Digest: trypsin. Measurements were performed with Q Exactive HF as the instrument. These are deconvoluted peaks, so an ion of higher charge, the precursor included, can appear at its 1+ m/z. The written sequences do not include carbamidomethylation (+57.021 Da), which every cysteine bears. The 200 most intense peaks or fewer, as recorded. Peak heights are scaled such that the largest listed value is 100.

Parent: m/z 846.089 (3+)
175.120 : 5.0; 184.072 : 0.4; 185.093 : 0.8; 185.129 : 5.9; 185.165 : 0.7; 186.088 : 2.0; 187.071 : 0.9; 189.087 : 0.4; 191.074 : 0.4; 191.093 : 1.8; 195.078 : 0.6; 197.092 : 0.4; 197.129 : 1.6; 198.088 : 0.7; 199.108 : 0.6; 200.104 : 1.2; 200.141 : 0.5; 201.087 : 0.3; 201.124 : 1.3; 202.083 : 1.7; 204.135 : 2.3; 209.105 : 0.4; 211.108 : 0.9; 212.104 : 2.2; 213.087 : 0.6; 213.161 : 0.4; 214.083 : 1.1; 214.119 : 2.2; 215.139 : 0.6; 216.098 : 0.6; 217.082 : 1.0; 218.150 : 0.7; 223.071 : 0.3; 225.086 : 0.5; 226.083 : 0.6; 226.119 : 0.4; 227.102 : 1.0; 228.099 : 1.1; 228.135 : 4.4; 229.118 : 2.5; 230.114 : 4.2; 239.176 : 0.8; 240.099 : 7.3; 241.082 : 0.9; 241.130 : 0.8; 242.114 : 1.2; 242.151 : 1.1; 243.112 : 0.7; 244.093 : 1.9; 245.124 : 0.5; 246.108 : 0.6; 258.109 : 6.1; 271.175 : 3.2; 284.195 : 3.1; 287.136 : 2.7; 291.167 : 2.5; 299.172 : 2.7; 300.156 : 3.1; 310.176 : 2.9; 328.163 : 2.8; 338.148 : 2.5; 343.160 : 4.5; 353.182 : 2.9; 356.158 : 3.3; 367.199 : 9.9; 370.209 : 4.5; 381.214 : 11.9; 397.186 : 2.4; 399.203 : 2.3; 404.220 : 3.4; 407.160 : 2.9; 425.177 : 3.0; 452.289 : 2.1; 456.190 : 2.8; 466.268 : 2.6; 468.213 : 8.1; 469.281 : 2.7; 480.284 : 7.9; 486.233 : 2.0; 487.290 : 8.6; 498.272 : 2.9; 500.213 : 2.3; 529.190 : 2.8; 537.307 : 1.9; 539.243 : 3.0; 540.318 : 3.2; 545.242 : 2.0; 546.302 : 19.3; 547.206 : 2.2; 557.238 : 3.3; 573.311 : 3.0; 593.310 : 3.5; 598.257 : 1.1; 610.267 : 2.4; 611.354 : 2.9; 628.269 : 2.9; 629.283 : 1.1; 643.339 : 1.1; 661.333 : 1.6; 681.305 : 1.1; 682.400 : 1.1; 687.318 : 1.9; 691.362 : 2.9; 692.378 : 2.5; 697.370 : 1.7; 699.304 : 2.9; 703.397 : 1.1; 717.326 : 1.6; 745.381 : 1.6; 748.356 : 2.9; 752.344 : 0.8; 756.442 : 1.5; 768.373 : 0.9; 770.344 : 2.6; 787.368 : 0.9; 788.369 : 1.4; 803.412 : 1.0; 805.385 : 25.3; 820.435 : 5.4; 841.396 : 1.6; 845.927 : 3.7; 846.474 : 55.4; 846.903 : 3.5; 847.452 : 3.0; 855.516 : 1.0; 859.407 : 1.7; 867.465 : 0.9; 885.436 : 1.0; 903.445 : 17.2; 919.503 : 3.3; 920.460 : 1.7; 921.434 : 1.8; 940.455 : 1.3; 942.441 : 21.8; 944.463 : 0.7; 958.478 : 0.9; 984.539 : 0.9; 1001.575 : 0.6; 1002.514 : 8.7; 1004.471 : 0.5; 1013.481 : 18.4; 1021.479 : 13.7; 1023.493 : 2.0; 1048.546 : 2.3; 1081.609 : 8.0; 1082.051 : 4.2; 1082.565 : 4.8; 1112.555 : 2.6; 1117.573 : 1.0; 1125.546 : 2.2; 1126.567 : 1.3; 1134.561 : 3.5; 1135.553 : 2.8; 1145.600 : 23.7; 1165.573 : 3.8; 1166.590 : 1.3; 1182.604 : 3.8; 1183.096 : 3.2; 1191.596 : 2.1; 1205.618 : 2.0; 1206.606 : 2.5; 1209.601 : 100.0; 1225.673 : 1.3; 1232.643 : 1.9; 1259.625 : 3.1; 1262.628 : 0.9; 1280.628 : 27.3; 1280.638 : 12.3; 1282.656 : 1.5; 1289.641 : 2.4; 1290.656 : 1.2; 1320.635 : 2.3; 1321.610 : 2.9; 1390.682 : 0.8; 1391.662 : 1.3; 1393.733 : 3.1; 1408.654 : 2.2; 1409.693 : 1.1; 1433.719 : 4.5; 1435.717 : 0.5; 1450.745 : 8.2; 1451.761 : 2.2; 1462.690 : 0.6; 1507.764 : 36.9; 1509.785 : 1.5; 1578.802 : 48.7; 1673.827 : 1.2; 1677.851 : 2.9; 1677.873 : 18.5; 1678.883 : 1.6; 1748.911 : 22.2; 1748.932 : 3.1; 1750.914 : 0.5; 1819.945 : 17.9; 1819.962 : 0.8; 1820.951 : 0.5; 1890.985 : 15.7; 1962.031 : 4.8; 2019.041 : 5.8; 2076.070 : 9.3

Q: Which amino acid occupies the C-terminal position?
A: R, arginine.

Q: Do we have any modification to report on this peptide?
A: None to report.

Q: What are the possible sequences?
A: TAGGSSGGAAAAVAGGLAPVAHGSDGGGSIR
Assignment confidence: confident

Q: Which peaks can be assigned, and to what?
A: {"175.12": "y1", "184.07": "int(GGS-H2O)", "185.13": "int(LA)", "186.09": "int(AGG)", "197.13": "int(PV)", "200.10": "int(GAA)", "201.12": "int(SI)", "202.08": "int(GGS)", "209.11": "int(AH)", "212.10": "b3-H2O", "214.12": "int(AAA)", "228.14": "int(VAG)", "230.11": "b3", "242.15": "int(AAV)", "271.18": "y2-NH3", "287.14": "b4", "299.17": "int(AVAG)", "356.16": "b5-H2O", "500.21": "b7-H2O", "546.30": "y6", "557.24": "b8-H2O", "628.27": "b9-H2O", "661.33": "y7", "697.37": "y15(2+)", "699.30": "b10-H2O", "745.38": "y17-H2O(2+)", "748.36": "y8", "770.34": "b11-H2O", "787.37": "y9-H2O", "805.39": "y9", "940.46": "b13-H2O", "942.44": "y10", "1013.48": "y11", "1082.05": "y26(2+)", "1112.56": "y12", "1191.60": "y13-H2O", "1209.60": "y13", "1262.63": "y14-H2O", "1280.64": "y14", "1393.73": "y15", "1433.72": "y16-NH3", "1450.75": "y16", "1507.76": "y17", "1578.80": "y18", "1677.87": "y19", "1678.88": "y19 13C", "1748.91": "y20", "1819.95": "y21", "1820.95": "y21 13C", "1890.99": "y22", "1962.03": "y23", "2019.04": "y24", "2076.07": "y25"}

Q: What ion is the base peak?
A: m/z 1209.601 = y13; the last 13 residues (PVAHGSDGGGSIR), charge 1+.

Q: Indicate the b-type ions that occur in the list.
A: b3 and b4.

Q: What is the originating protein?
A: 6-aminohexanoate-cyclic-dimer hydrolase (nylA1, A0ABY3ZB06), residues 155 to 185.

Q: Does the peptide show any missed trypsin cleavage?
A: None were missed.